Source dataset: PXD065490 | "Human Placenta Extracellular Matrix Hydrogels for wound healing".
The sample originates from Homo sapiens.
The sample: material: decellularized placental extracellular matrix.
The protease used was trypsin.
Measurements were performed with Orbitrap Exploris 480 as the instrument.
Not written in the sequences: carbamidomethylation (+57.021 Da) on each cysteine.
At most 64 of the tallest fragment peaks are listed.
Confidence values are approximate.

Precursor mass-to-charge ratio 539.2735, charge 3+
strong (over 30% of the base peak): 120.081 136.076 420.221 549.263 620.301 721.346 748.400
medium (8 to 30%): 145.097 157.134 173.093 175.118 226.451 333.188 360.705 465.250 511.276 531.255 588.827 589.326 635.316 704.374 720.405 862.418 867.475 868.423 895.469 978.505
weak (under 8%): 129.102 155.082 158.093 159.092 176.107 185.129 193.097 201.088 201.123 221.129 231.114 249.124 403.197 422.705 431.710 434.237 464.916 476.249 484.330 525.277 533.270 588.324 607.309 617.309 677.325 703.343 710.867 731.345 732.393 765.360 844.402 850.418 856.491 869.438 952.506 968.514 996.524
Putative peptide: YVRDTLFTAESGTR
ID confidence: 0.99
Modified residues: none
Molecular formula: C70H110N20O24
Precursor error: -0.9 ppm
Matched intensity: 73%
Bond coverage: 8 of 13
Observed mass: 1614.799 Da
Stretches of unproven order: Y1-T5, G12-T13
Labelled peaks: 120.081: imm F, 136.076: imm Y, 145.097: internal TA-CO, 155.082: internal TA-H2O, 158.093: y1-NH3+, 173.093: internal TA, 175.118: y1+, 201.088: internal AE, 221.129: internal FT-CO, 231.114: internal FT-H2O, 249.124: internal FT, 333.188: y3+, 403.197: y4-NH3+, 420.221: y4+, 525.277: b9-H2O++, 531.255: y5-H2O+, 533.270: precursor-H2O+++, 549.263: y5+, 617.309: b5-H2O+, 620.301: y6+, 635.316: b5+, 703.343: y7-H2O+, 720.405: a6+, 721.346: y7+, 748.400: b6+, 867.475: a7+, 868.423: y8+, 895.469: b7+, 978.505: b8-H2O+, 996.524: b8+